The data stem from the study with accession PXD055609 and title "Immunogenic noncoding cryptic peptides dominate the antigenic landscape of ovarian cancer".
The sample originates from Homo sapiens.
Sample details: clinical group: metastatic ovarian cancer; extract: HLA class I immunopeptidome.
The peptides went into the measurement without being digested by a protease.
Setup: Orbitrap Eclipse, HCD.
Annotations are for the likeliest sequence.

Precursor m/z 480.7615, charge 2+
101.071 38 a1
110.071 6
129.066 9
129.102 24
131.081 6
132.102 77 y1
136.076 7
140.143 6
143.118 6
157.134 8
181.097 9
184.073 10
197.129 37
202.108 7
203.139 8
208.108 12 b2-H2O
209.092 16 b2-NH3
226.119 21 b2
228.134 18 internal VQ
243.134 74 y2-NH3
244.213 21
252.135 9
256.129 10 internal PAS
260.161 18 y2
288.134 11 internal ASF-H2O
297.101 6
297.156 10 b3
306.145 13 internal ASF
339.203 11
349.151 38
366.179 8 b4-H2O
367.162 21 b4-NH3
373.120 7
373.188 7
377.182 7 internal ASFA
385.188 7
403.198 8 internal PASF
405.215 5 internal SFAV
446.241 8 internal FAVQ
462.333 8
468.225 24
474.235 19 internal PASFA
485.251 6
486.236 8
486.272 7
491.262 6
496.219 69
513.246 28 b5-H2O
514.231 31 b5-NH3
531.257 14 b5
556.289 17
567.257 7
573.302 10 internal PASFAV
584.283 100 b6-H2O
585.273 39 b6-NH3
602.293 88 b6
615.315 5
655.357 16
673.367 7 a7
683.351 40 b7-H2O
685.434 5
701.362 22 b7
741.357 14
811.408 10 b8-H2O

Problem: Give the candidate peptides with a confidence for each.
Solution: QPASFAVQL (prob. 99%)

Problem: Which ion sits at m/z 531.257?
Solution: The ion observed at m/z 531.257 is b5. It represents the first 5 residues (QPASF), charge 1+.

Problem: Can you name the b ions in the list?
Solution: b2, b3, b5, b6 and b7.

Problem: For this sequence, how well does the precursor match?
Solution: theoretical_mz=480.7611; error=+0.8 ppm.

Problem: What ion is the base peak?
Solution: For m/z 584.283, the assignment is b6-H2O: the first 6 residues (QPASFA), charge 1+ after loss of water.